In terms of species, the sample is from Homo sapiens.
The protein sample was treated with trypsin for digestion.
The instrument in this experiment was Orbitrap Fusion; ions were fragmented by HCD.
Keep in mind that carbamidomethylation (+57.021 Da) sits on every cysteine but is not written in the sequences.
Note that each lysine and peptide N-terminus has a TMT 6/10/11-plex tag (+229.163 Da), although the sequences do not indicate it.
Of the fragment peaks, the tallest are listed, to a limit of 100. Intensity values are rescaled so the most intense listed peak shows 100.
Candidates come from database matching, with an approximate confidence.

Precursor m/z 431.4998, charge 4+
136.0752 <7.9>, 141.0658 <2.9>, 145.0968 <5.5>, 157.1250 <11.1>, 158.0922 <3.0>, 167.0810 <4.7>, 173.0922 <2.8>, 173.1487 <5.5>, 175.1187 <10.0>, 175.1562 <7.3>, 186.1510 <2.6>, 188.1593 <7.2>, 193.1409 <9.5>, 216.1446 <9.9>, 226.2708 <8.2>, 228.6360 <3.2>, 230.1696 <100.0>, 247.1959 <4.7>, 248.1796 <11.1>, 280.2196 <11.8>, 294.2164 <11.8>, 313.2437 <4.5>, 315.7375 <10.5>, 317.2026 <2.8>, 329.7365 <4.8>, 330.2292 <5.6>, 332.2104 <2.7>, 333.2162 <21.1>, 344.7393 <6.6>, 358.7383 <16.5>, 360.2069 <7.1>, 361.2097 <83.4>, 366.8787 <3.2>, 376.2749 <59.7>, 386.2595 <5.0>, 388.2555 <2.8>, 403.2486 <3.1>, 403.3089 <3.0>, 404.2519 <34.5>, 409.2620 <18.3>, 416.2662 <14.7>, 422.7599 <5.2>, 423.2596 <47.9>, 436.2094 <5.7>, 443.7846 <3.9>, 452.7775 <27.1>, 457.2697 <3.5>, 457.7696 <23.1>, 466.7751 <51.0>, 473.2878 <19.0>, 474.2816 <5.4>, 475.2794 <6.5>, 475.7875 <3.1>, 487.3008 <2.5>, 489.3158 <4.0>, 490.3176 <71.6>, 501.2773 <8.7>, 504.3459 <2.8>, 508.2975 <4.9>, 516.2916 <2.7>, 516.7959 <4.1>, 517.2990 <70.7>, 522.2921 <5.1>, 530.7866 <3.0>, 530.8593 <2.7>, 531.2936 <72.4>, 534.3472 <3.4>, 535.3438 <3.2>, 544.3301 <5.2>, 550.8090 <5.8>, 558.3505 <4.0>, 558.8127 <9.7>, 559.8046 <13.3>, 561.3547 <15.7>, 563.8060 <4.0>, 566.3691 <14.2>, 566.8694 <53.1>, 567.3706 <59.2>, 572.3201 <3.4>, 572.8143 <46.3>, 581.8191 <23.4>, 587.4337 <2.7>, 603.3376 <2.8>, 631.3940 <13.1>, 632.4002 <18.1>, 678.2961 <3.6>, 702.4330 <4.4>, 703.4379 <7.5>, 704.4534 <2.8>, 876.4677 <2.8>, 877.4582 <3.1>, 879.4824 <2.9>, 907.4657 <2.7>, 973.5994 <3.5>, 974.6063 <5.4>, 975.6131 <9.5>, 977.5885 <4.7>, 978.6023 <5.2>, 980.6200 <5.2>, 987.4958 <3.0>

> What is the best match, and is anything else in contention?
KEESETANK [very high]

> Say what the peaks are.
y1 = 376.27 | y2 = 490.32 | y3 = 561.35 | b1++ = 294.22 | b2++ = 358.74 | b3++ = 423.26 | b4++ = 466.78 | b5++ = 531.29 | b6++ = 581.82 | y2-NH3 = 473.29 | y3-NH3 = 544.33 | b4-H2O++ = 457.77 | b5-H2O++ = 522.29 | b6-H2O++ = 572.81 | cleaved tag = 230.17

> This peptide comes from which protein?
DNA topoisomerase 2-beta (TOP2B, Q02880), residues 34 to 42.

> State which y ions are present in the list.
y1, y2 and y3.

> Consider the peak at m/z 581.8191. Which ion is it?
m/z 581.8191 is identified as b6++, representing the first 6 residues (KEESET), charge 2+.

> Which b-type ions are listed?
b1, b2, b3, b4, b5 and b6.